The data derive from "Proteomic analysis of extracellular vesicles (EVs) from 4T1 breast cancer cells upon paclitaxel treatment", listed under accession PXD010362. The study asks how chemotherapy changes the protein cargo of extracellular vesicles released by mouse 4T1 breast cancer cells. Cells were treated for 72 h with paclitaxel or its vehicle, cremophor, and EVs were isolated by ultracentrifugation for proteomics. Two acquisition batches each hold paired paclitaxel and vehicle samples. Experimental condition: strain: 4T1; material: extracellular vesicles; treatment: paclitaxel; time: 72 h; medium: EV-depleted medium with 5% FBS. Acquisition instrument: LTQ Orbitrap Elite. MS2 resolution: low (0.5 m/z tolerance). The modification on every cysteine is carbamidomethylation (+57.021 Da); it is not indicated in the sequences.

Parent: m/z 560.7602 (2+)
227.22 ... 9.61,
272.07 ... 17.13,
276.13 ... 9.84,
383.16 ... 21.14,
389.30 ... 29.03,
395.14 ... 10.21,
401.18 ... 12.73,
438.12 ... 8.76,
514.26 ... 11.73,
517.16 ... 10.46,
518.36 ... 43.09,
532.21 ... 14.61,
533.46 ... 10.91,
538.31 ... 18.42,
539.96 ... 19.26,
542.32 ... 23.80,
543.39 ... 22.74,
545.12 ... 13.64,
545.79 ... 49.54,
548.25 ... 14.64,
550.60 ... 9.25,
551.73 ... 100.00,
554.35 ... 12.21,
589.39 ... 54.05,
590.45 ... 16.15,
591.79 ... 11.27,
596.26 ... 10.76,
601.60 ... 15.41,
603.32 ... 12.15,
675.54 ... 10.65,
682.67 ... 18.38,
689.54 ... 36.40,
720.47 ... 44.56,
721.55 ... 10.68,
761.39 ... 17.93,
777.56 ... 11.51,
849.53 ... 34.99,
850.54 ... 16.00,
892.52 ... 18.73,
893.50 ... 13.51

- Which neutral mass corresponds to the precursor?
  The neutral mass is 1119.506 Da, from (m/z − 1.00728) × 2.

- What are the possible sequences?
  1. [-17.0265]-CKEMAELTR 0.99

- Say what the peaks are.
  276.13 y2; 389.30 y3; 518.36 y4; 589.39 y5; 720.47 y6; 849.53 y7; 272.07 b2; 401.18 b3; 532.21 b4; 603.32 b5; 383.16 b3-H2O; 514.26 b4-H2O; 551.73 parent-H2O²⁺; 590.45 y5+i; 721.55 y6+i; 850.54 y7+i

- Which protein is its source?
  Spectrin beta chain, non-erythrocytic 1 (Sptbn1, Q62261), residues 831 to 839.

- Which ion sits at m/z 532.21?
  The signal at m/z 532.21 is annotated b4: the first 4 residues (CKEM), charge 1+.